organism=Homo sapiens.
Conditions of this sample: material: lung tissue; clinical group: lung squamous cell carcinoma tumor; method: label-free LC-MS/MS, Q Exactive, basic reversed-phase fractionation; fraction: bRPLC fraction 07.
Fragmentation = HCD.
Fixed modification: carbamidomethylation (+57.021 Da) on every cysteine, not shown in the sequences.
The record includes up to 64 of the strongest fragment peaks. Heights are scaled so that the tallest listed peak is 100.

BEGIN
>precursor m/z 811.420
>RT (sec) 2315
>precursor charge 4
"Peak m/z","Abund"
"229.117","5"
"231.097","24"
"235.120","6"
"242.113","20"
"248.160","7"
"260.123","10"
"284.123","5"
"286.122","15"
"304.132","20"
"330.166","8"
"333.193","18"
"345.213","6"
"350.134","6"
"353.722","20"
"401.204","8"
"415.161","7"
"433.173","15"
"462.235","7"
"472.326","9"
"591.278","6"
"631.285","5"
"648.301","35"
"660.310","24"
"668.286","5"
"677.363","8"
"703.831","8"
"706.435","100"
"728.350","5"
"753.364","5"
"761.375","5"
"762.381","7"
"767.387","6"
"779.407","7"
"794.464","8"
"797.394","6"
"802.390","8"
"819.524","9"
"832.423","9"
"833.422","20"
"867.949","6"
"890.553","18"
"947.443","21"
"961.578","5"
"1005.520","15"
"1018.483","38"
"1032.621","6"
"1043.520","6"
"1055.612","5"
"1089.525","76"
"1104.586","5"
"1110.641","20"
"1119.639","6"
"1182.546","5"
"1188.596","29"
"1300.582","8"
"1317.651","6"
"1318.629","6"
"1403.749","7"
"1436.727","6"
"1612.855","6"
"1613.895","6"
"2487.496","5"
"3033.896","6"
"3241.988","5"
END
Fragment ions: 286.12: internal MAT-H2O | 304.13: internal MAT | 330.17: internal TEV | 333.19: y2+ | 401.20: internal ATEV | 433.17: internal MATE | 462.24: y3+ | 591.28: y4+ | 648.30: y5+ | 761.38: y6+ | 832.42: y7+ | 947.44: y8+ | 1018.48: y9+ | 1089.53: y10+ | 1188.60: y11+ | 1317.65: y12+
Proposed sequence: DERKLRTFYEKRMATEVAADALGEEWK - 90%
Monoisotopic mass: 3241.6190 Da
Share of listed intensity explained: 38%
Protein match: Small ribosomal subunit protein eS6 (RPS6, P62753)
Taxon: Homo sapiens
Precursor neutral mass: 3241.651 Da
Residues the ladder does not order: D1-T15, W26-K27